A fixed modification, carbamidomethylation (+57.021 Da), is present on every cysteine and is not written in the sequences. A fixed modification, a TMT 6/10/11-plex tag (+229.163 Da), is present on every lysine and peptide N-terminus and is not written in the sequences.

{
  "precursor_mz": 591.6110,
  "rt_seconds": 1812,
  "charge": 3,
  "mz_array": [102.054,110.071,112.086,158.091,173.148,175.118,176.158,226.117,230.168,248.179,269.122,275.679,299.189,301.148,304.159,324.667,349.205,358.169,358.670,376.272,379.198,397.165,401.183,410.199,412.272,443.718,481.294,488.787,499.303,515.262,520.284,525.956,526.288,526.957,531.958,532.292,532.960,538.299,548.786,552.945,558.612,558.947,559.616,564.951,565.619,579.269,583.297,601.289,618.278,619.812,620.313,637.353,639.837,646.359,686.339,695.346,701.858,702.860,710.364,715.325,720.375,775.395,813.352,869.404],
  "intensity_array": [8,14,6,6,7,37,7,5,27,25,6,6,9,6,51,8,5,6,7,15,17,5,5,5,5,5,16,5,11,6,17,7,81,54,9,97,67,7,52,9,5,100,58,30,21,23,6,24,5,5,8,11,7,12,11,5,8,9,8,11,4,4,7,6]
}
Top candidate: S(ph)LS(ph)PIERPAEER
How sure: high
Elemental formula: C66[13C]4H120N19[15N]O29P2; Monoisotopic mass: 1771.8110 Da; Precursor error: +0.1 ppm; Share of listed intensity explained: 36%; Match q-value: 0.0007; From protein: RNA-binding protein 15B (rbm15b, A0AB13AAM6); Organism: Danio rerio; Precursor neutral mass: 1771.811 Da; Order taken from the database: L2-S3, P4-I5, P8-E10
Assignments: 102.054 -> E immonium; 112.086 -> R-NH3 immonium; 158.091 -> y1-NH3; 175.118 -> y1; 230.168 -> whole tag; 301.148 -> y5^2; 304.159 -> y2; 379.198 -> y6^2; 397.165 -> b1; 412.272 -> b2-H3PO4; 443.718 -> y7^2; 548.786 -> y9^2; 558.947 -> p-H3PO4^3; 579.269 -> b3-H3PO4; 583.297 -> y10-H3PO4^2; 601.289 -> y5; 639.837 -> y11-H3PO4^2; 686.339 -> b10-H3PO4^2; 869.404 -> y7-NH3

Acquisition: organism=Danio rerio. Recorded for this sample: material: liver; extract: IMAC phosphopeptide enrichment; tmt mix: wild type and elovl6 knockout livers. Proteins were digested with trypsin. Mass spectrometer Q Exactive Plus, fragmentation HCD.